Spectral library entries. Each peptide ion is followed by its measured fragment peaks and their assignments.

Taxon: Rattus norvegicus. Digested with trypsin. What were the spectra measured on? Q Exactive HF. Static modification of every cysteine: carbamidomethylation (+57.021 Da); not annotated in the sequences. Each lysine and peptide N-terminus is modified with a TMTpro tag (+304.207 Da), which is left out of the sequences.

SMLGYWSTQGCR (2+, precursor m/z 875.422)
110.071 | 0.017; 136.076 | 0.020 <imm Y>; 138.055 | 0.021; 158.092 | 0.017 <y1-NH3>; 159.092 | 0.034 <imm W>;
175.119 | 0.048 <y1>; 230.170 | 0.033; 232.177 | 0.012; 233.180 | 0.025; 247.111 | 0.021;
305.214 | 0.035 <intact tag>; 318.123 | 0.015 <y2-NH3>; 323.225 | 0.027; 364.252 | 0.014 <a1>; 375.145 | 0.026 <y3-NH3>;
392.171 | 0.021 <y3>; 392.247 | 0.072 <b1>; 418.299 | 0.019; 451.320 | 0.019; 495.292 | 0.016 <a2>;
503.202 | 0.012 <y4-NH3>; 520.229 | 0.017 <y4>; 523.287 | 0.062 <b2>; 604.251 | 0.012 <y5-NH3>; 608.376 | 0.019 <a3>;
621.276 | 0.021 <y5>; 636.371 | 0.051 <b3>; 693.393 | 0.062 <b4>; 708.309 | 0.041 <y6>; 828.461 | 0.032 <a5>;
856.456 | 0.105 <b5>; 877.363 | 0.014 <y7-NH3>; 894.388 | 0.051 <y7>; 1014.541 | 0.021 <a6>; 1042.536 | 0.040 <b6>;
1057.452 | 0.033 <y8>; 1114.474 | 0.119 <y9>; 1129.568 | 0.023 <b7>; 1212.606 | 0.012 <b8-H2O>; 1227.558 | 0.074 <y10>;
1230.617 | 0.012 <b8>; 1358.593 | 0.069 <y11>; 1445.630 | 0.051; 1497.686 | 0.011; 1502.670 | 0.013;
1517.664 | 0.044; 1520.675 | 0.045; 1528.665 | 0.018; 1544.675 | 0.020; 1547.683 | 0.046;
1553.658 | 0.012; 1558.685 | 0.025; 1570.693 | 0.015; 1571.679 | 0.093; 1574.689 | 0.141;
1588.699 | 0.836; 1592.712 | 0.857; 1607.835 | 0.038; 1618.701 | 0.105; 1705.809 | 0.018;
1731.824 | 0.044; 1749.836 | 1.000 <precursor>; 1773.910 | 0.025; 1791.920 | 0.019
Confidence: almost certain, 99%

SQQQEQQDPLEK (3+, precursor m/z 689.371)
183.149 | 0.061; 211.144 | 0.030; 230.170 | 0.049; 233.180 | 0.041; 240.098 | 0.071;
241.082 | 0.016; 244.093 | 0.022; 257.124 | 0.017; 258.108 | 0.024; 305.214 | 0.060 <intact tag>;
351.130 | 0.026; 354.141 | 0.026; 355.125 | 0.025; 368.157 | 0.018; 388.288 | 0.027;
392.246 | 0.067 <b1>; 420.241 | 0.083; 451.320 | 0.202 <y1>; 492.311 | 0.016 <a2>; 502.294 | 0.030 <b2-H2O>;
519.310 | 0.019; 520.305 | 0.127 <b2>; 537.331 | 0.035; 562.352 | 0.038 <y2-H2O>; 580.362 | 0.189 <y2>;
614.383 | 0.062; 620.368 | 0.030 <a3>; 634.337 | 0.105; 648.363 | 0.188 <b3>; 665.389 | 0.034;
693.447 | 0.084 <y3>; 743.425 | 0.029; 744.429 | 0.046; 748.427 | 0.024 <a4>; 759.395 | 0.022 <b4-NH3>;
763.379 | 0.028; 764.382 | 0.051; 772.488 | 0.021 <y4-H2O>; 776.422 | 0.152 <b4>; 790.499 | 0.369 <y4>;
859.453 | 0.033; 877.468 | 0.026 <a5>; 888.438 | 0.025 <b5-NH3>; 899.451 | 0.014; 905.463 | 0.139 <b5>;
905.527 | 0.054 <y5>; 926.443 | 0.016; 927.445 | 0.055; 957.521 | 0.014; 958.524 | 0.054;
1033.516 | 0.049 <b6>; 1073.551 | 0.042; 1145.586 | 0.039; 1148.594 | 0.032; 1161.579 | 0.019 <b7>;
1199.601 | 0.044; 1202.613 | 0.053; 1217.622 | 0.588; 1220.632 | 0.490; 1245.618 | 0.015;
1248.626 | 0.026; 1259.585 | 0.016 <b8-NH3>; 1276.608 | 0.066 <b8>; 1377.757 | 1.000
Confidence: almost certain, 99%

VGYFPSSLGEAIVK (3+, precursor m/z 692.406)
110.071 | 0.087; 120.081 | 0.235 <imm F>; 136.076 | 0.048 <imm Y>; 157.097 | 0.021 <PS-CO internal>; 157.133 | 0.029;
159.092 | 0.019; 167.082 | 0.042 <PS-H2O internal>; 173.128 | 0.021 <SL-CO internal>; 175.119 | 0.021; 185.092 | 0.034 <PS internal>;
187.071 | 0.042 <GE internal>; 201.087 | 0.019 <EA internal>; 201.123 | 0.022 <SL internal>; 230.170 | 0.043; 233.180 | 0.036;
236.103 | 0.092; 254.114 | 0.095 <PSS-H2O internal>; 258.108 | 0.049 <GEA internal>; 272.124 | 0.018 <PSS internal>; 300.156 | 0.019 <LGE internal>;
305.215 | 0.062 <intact tag>; 323.225 | 0.070; 348.257 | 0.030; 367.197 | 0.023; 388.288 | 0.030;
404.283 | 0.067 <b1>; 434.748 | 0.030; 440.283 | 0.026; 442.230 | 0.027 <PSSLG internal>; 450.317 | 0.020;
451.320 | 0.464 <y1>; 461.304 | 0.055 <b2>; 465.245 | 0.050; 549.386 | 0.028; 550.389 | 0.502 <y2>;
571.272 | 0.054 <PSSLGE internal>; 582.360 | 0.037; 596.374 | 0.048 <a3>; 624.368 | 0.314 <b3>; 642.310 | 0.044;
663.473 | 0.172 <y3>; 675.438 | 0.029; 734.510 | 0.099 <y4>; 743.442 | 0.105 <a4>; 762.378 | 0.042;
770.434 | 0.049; 771.436 | 1.000 <b4>; 863.553 | 0.025 <y5>; 875.462 | 0.020; 920.574 | 0.078 <y6>;
937.510 | 0.064 <b6-H2O>; 955.521 | 0.116 <b6>; 1006.532 | 0.081; 1014.560 | 0.022 <a7>; 1024.543 | 0.245 <b7-H2O>;
1042.553 | 0.127 <b7>; 1137.626 | 0.061 <b8-H2O>; 1155.640 | 0.028 <b8>; 1212.659 | 0.050 <b9>; 1222.577 | 0.023;
1341.703 | 0.024 <b10>; 1383.718 | 0.048; 1412.739 | 0.024 <b11>; 2074.200 | 0.022
Confidence: almost certain, 99%

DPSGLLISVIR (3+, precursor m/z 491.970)
110.071 | 0.065; 120.081 | 0.373; 136.076 | 0.034; 143.118 | 0.029; 156.113 | 0.029;
158.092 | 0.037 <y1-NH3>; 174.632 | 0.035; 175.119 | 0.218 <y1>; 187.108 | 0.026 <SV internal>; 199.180 | 0.112 <LL-CO internal>;
201.123 | 0.031 <IS internal>; 227.175 | 0.033 <LL internal>; 230.170 | 0.040; 233.180 | 0.026; 248.194 | 0.031;
251.204 | 0.031; 271.177 | 0.129 <y2-NH3>; 282.181 | 0.048 <ISV-H2O internal>; 288.203 | 0.046 <y2>; 300.192 | 0.031 <ISV internal>;
305.215 | 0.134 <intact tag>; 321.209 | 0.026; 323.226 | 0.035; 348.257 | 0.275; 366.267 | 0.048;
387.271 | 0.092 <y3>; 418.299 | 0.038; 420.241 | 0.549 <b1>; 434.257 | 0.084; 446.234 | 0.048;
451.283 | 0.037; 451.320 | 0.064; 457.276 | 0.029 <y4-NH3>; 464.302 | 0.118; 474.303 | 0.725 <y4>;
490.294 | 0.080; 517.294 | 0.035 <b2>; 517.367 | 0.027; 562.316 | 0.038; 565.363 | 0.049;
586.316 | 0.158 <b3-H2O>; 587.387 | 0.821 <y5>; 595.299 | 0.166; 603.379 | 0.063; 604.326 | 0.079 <b3>;
610.348 | 0.030; 619.337 | 0.178; 633.352 | 0.046 <a4>; 643.337 | 0.123 <b4-H2O>; 660.345 | 0.042;
661.348 | 1.000 <b4>; 700.472 | 0.487 <y6>; 708.383 | 0.110; 732.421 | 0.091; 738.411 | 0.046;
746.437 | 0.208 <a5>; 766.405 | 0.061; 773.429 | 0.030; 774.432 | 0.624 <b5>; 813.555 | 0.039 <y7>;
822.517 | 0.029; 870.576 | 0.098 <y8>; 887.515 | 0.143 <b6>; 1148.656 | 0.032
Confidence: almost certain, 99%

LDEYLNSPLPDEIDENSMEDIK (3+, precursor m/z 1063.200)
136.076 | 0.136 <imm Y>; 167.081 | 0.034 <SP-H2O internal>; 183.149 | 0.122 <PL-CO internal>; 184.072 | 0.049 <NS-H2O internal>; 185.092 | 0.083 <SP internal>;
202.082 | 0.070 <NS internal>; 211.144 | 0.057 <PL internal>; 213.087 | 0.236 <PD internal>; 228.134 | 0.033 <LN internal>; 230.170 | 0.056;
245.077 | 0.088 <DE internal>; 305.215 | 0.070 <intact tag>; 314.135 | 0.068; 342.130 | 0.594 <PDE internal>; 358.160 | 0.045 <DEI internal>;
388.288 | 0.037; 409.208 | 0.043; 418.299 | 0.135 <b1>; 423.224 | 0.032 <PLPD internal>; 427.219 | 0.102;
446.152 | 0.034 <DENS internal>; 450.318 | 0.041; 451.320 | 1.000 <y1>; 455.214 | 0.194 <LPDE internal>; 457.157 | 0.033;
524.236 | 0.034; 533.326 | 0.254 <b2>; 552.230 | 0.060; 552.267 | 0.051 <PLPDE internal>; 564.404 | 0.487 <y2>;
570.241 | 0.261 <PDEID internal>; 634.374 | 0.043 <a3>; 662.369 | 0.430 <b3>; 679.432 | 0.421 <y3>; 699.284 | 0.092 <PDEIDE internal>;
790.464 | 0.061 <y4-H2O>; 797.438 | 0.121 <a4>; 808.475 | 0.385 <y4>; 813.327 | 0.063; 825.432 | 0.817 <b4>;
882.343 | 0.041; 900.359 | 0.053; 910.521 | 0.061 <a5>; 938.515 | 0.800 <b5>; 1008.537 | 0.039 <y6-H2O>;
1024.563 | 0.044 <a6>; 1026.547 | 0.200 <y6>; 1052.559 | 0.403 <b6>; 1111.596 | 0.071 <a7>; 1121.580 | 0.430 <b7-H2O>;
1123.569 | 0.039 <y7-NH3>; 1139.590 | 0.687 <b7>; 1191.623 | 0.042; 1218.627 | 0.049 <b8-H2O>; 1236.645 | 0.045 <b8>;
1251.615 | 0.043 <y8-H2O>; 1269.632 | 0.062 <y8>; 1275.468 | 0.034; 1321.734 | 0.065 <a9>; 1332.704 | 0.073 <b9-NH3>;
1349.729 | 0.305 <b9>; 1384.659 | 0.133 <y9>; 1820.848 | 0.088 <y13-H2O>; 1838.867 | 0.117 <y13>
Confidence: almost certain, 99%

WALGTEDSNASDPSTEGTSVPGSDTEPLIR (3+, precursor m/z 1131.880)
167.081 | 0.011 <PS-H2O internal>; 175.119 | 0.043 <y1>; 185.092 | 0.017 <PS internal>; 231.097 | 0.013 <TE internal>; 250.119 | 0.019;
268.129 | 0.032; 357.140 | 0.021 <PGSD internal>; 371.156 | 0.012 <ASDP internal>; 397.172 | 0.019; 415.182 | 0.027 <PSTE internal>;
440.177 | 0.013; 463.298 | 0.012 <a1>; 481.313 | 0.016 <y4-NH3>; 491.293 | 0.066 <b1>; 498.339 | 0.123 <y4>;
555.240 | 0.019; 562.330 | 0.079 <b2>; 569.220 | 0.012; 573.251 | 0.015 <PSTEGT internal>; 587.231 | 0.025 <PGSDTE internal>;
624.263 | 0.017; 627.382 | 0.014 <y5>; 642.273 | 0.018; 675.414 | 0.115 <b3>; 723.330 | 0.013;
728.430 | 0.093 <y6>; 732.436 | 0.041 <b4>; 815.473 | 0.010 <b5-H2O>; 833.483 | 0.053 <b5>; 843.456 | 0.023 <y7>;
910.452 | 0.012; 930.488 | 0.026 <y8>; 944.515 | 0.016 <b6-H2O>; 962.526 | 0.056 <b6>; 987.510 | 0.060 <y9>;
1059.542 | 0.013 <b7-H2O>; 1066.553 | 0.032 <y10-H2O>; 1067.540 | 0.020 <y10-NH3>; 1077.553 | 0.086 <b7>; 1084.562 | 1.000 <y10>;
1146.575 | 0.015 <b8-H2O>; 1164.585 | 0.050 <b8>; 1183.630 | 0.065 <y11>; 1260.613 | 0.017 <b9-H2O>; 1270.663 | 0.077 <y12>;
1278.628 | 0.066 <b9>; 1331.653 | 0.020 <b10-H2O>; 1349.666 | 0.146 <b10>; 1371.711 | 0.021 <y13>; 1410.722 | 0.012 <y14-H2O>;
1418.684 | 0.021 <b11-H2O>; 1428.732 | 0.080 <y14>; 1436.697 | 0.056 <b11>; 1480.672 | 0.017; 1516.690 | 0.021;
1532.710 | 0.026; 1534.702 | 0.030 <b12-NH3>; 1551.724 | 0.247 <b12>; 1557.775 | 0.023 <y15>; 1717.788 | 0.014 <b14-H2O>;
1842.906 | 0.039 <y18>
Confidence: almost certain, 99%